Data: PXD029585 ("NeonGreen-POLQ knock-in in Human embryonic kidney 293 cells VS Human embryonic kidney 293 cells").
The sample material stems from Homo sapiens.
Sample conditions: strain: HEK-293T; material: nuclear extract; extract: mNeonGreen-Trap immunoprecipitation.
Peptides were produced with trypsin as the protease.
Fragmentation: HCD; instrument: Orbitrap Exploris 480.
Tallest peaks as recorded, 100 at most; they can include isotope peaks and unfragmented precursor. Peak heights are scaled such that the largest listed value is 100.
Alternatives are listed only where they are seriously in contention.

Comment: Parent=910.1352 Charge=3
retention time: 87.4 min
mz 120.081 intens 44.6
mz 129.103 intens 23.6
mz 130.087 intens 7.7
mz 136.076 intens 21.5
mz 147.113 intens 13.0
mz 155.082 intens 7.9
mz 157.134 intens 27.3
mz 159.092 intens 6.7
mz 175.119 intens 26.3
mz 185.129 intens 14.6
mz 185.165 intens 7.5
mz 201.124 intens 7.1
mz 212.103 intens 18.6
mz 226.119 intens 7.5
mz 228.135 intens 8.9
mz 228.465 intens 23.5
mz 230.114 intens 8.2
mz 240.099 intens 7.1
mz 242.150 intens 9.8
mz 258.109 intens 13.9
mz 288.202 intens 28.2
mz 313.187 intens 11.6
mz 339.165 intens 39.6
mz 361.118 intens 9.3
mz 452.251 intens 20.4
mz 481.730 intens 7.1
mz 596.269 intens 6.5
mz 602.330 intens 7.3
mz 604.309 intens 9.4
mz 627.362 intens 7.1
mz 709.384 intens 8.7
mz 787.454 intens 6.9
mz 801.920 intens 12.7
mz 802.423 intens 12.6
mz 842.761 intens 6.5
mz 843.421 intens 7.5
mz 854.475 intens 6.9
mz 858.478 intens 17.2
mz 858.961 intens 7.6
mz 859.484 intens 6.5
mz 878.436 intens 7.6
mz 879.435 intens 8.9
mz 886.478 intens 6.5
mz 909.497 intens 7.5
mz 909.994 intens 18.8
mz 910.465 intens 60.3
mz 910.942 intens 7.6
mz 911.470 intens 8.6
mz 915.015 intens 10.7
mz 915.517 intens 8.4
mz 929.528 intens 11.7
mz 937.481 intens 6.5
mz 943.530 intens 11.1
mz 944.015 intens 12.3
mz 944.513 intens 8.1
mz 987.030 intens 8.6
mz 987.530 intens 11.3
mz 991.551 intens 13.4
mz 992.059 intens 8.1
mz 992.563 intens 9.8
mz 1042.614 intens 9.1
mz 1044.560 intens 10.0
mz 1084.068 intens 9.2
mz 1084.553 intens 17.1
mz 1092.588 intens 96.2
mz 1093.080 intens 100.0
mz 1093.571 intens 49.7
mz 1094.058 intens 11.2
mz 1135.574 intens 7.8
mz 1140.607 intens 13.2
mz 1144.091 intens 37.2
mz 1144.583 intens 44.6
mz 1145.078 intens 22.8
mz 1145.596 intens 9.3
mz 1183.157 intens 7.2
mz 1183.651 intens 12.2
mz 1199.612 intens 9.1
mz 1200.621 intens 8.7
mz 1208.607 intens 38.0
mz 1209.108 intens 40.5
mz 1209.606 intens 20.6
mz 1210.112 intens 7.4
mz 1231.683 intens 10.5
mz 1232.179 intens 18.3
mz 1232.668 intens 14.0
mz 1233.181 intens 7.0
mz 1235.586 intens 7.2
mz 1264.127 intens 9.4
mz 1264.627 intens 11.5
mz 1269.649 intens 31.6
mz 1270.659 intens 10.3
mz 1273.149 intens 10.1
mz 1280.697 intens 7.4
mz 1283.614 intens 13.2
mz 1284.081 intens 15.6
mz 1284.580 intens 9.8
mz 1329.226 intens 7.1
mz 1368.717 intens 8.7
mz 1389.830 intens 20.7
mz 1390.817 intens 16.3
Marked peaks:
mz,ion
120.081,imm. F
157.134,a2
159.092,imm. W
175.119,y1
185.129,b2
313.187,b3
361.118,int. QEC
627.362,y5
801.920,y13^2
802.423,y13^2 iso1
858.478,y14^2
915.015,y15^2
915.517,y15^2 iso1
943.530,y16^2
987.030,y17^2
987.530,y17^2 iso1
1084.068,y19-NH3^2
1092.588,y19^2
1093.080,y19^2 iso1
1135.574,y20-NH3^2
1144.091,y20^2
1144.583,y20^2 iso1
1145.078,y20^2 iso2
1183.651,y10-NH3
1199.612,y21-H2O^2
1208.607,y21^2
1209.108,y21^2 iso1
1209.606,y21^2 iso2
1210.112,y21^2 iso3
1264.127,y22-NH3^2
1264.627,y22-NH3^2 iso1
Matches:
1. ALQECPNSGILWSEAIFLEARPQR | 0.99
Modified residues: none; Elemental formula: C121H190N34O36S; Precursor mass error: +1.3 ppm; Bonds covered: 11 of 23; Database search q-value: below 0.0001; Measured neutral mass: 2727.384 Da